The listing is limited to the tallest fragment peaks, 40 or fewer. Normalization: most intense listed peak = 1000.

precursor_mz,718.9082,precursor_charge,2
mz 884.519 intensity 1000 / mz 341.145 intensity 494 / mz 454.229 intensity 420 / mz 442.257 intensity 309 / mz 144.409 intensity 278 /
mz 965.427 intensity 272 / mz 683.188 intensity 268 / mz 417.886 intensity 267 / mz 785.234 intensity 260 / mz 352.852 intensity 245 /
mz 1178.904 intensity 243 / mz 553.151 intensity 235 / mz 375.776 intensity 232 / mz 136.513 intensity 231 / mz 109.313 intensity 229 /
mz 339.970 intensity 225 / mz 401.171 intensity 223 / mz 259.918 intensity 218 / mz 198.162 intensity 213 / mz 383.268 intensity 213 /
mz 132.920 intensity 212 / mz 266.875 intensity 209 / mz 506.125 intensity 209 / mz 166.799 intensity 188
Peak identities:
884.52: y8+
341.15: b3+ +DPQ
454.23: b4+ +L
Likeliest peptide: DPQLVPILVDTAR
Confidence: fairly confident
Alternative assignments: n/a
Modifications: none
Backbone bonds with an ion: 3 of 12
Residues whose order the peaks leave open: D1-Q3, P6-R13

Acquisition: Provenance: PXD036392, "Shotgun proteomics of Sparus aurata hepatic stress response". The material is from Sparus aurata. The peptides come from proteins digested with trypsin. Measurements were performed with Q Exactive as the instrument.